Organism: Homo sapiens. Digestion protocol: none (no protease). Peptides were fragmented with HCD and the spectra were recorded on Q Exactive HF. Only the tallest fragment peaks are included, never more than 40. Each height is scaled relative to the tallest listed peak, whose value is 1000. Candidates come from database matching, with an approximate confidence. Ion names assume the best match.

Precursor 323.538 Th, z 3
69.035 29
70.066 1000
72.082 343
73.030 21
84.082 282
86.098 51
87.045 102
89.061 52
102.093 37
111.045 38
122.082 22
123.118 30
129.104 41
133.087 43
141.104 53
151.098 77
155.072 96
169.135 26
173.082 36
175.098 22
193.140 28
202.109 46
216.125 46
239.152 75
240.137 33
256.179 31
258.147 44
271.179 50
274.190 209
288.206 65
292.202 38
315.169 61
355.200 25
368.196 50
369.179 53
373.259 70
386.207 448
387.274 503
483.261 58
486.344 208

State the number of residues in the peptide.
Residues: 9.

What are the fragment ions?
288.206 (y2) | 387.274 (y3) | 486.344 (y4) | 292.202 (y5^2+) | 258.147 (b2) | 386.207 (b4) | 483.261 (b5) | 271.179 (y2-NH3) | 240.137 (b2-H2O) | 368.196 (b4-H2O) | 369.179 (b4-NH3) | 256.179 (VR internal) | 70.066 (P immonium) | 72.082 (V immonium) | 84.082 (K-NH3 immonium) | 86.098 (L/I immonium)

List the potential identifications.
KEAGPVVRL
Conf.: 0.95

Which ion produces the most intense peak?
For m/z 70.066, the assignment is P immonium: the immonium ion of proline.